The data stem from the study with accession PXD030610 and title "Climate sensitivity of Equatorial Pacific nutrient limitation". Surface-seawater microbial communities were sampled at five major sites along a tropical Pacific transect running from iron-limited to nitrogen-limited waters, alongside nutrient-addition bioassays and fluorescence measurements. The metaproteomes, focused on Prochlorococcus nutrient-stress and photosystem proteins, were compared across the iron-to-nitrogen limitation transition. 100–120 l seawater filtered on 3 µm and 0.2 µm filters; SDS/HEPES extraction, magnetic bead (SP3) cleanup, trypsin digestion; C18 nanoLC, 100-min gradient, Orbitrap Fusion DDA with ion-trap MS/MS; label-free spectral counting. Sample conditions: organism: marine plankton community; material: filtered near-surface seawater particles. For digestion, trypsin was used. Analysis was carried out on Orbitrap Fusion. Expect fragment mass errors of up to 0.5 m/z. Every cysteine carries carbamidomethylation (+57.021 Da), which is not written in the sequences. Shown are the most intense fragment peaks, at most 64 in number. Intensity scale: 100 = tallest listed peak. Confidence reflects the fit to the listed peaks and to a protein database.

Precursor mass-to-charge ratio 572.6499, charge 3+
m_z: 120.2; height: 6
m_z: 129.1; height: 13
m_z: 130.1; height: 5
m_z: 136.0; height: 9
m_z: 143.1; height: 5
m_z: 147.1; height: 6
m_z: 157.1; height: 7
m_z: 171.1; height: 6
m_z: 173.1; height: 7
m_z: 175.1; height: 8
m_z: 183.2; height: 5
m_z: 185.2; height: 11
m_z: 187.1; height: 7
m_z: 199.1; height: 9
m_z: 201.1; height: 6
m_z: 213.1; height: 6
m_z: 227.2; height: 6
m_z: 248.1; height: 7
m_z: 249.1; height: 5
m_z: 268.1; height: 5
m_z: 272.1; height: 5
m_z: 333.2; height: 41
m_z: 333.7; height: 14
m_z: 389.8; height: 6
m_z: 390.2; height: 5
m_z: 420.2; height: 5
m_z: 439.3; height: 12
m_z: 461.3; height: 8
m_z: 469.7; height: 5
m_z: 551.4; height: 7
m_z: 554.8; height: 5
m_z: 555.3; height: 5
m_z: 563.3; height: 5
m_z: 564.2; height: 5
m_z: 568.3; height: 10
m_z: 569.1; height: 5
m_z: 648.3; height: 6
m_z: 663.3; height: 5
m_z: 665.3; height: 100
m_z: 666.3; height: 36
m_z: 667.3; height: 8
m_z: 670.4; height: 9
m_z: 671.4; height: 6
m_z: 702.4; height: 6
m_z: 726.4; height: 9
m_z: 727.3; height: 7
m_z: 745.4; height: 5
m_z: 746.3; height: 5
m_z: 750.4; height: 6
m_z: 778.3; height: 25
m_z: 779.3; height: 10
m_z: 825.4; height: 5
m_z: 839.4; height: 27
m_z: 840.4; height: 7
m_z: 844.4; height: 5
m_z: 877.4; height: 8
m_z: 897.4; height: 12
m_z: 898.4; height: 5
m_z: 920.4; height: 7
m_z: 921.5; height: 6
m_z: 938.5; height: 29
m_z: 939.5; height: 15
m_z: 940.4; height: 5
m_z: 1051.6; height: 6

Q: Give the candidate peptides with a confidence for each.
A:
1. FLEAFGICIKYNLK (confidence 90%)

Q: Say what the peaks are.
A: y1-H2O = 129.1; imm. Y = 136.0; y1 = 147.1; y5^2 or b6^2 = 333.2; b3 = 390.2; b4 = 461.3; y9^2 = 554.8; y5 or b6 = 665.3; b7 or y6 = 778.3; y7 or b8 = 938.5

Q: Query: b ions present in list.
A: b3 and b4.

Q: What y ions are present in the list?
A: y1 and y9.

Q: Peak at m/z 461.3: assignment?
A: The peak at m/z 461.3 is the ion b4, which here means the first 4 residues (FLEA), charge 1+.

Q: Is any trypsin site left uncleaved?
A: The peptide has 1, after K10.